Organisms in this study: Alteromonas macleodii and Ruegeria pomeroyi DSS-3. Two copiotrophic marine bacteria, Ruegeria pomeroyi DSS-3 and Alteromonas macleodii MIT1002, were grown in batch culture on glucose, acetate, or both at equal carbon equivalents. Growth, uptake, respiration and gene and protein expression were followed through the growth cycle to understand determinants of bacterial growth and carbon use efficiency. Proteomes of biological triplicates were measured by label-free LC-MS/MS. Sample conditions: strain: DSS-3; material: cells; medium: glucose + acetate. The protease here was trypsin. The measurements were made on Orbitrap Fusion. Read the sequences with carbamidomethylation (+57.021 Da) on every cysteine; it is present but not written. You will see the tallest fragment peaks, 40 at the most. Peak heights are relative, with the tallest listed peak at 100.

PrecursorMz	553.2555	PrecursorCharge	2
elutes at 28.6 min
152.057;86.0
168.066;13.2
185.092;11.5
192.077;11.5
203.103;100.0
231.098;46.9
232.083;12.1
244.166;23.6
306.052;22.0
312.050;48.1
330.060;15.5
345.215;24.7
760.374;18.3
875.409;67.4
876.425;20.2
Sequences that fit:
  TEDGATADTPK, 90%
Elemental formula: C44H72N12O21
Explained intensity: 54%
Protein: Elongation factor G (fusA, Q5LMR4)
Residues: 75-85
Organism: Ruegeria pomeroyi
Measured neutral mass: 1104.496 Da
Residues whose order the peaks leave open: T1-E2, G4-D8, P10-K11
Peak assignments: 203.103 (a2) | 231.098 (b2) | 244.166 (y2) | 345.215 (y3) | 760.374 (y8) | 875.409 (y9)